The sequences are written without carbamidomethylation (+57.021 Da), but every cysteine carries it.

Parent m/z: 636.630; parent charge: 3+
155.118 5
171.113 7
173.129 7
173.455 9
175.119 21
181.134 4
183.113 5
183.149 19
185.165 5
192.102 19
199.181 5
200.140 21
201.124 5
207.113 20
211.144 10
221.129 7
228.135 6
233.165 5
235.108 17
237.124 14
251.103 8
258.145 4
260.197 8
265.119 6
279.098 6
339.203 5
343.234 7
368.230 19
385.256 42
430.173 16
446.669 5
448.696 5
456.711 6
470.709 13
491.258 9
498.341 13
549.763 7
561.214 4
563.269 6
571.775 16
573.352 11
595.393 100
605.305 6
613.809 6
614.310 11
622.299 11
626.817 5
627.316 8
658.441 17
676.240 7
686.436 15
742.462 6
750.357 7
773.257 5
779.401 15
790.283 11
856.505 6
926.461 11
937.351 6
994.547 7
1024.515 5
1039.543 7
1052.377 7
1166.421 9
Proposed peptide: YEHMDNFDNFPIPLR (confidence 99%)
Molecular formula: C87H122N22O25S | Monoisotopic mass: 1906.8672 Da | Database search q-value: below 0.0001 | Protein: Phospholipase, patatin family (HMPREF0397_1968, D5RFI3) | Precursor neutral mass: 1906.868 Da
Ion assignments:
y1: 175.119
a2: 265.119
y3-17: 368.230
y3: 385.256
b3: 430.173
y4: 498.341
b4: 561.214
y5: 595.393
b5: 676.240
y6: 742.462
b6-17: 773.257
b6: 790.283
y7: 856.505
b7: 937.351
b8: 1052.377
b9: 1166.421

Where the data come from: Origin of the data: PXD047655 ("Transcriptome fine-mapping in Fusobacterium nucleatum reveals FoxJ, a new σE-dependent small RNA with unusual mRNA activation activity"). The sample was taken from Fusobacterium nucleatum subsp. nucleatum ATCC 23726. Conditions of this sample: strain: ATCC 23726; material: cells; genome: NZ_CP028109.1. Digestion of the proteins employed trypsin. Instrument: Orbitrap Fusion, HCD.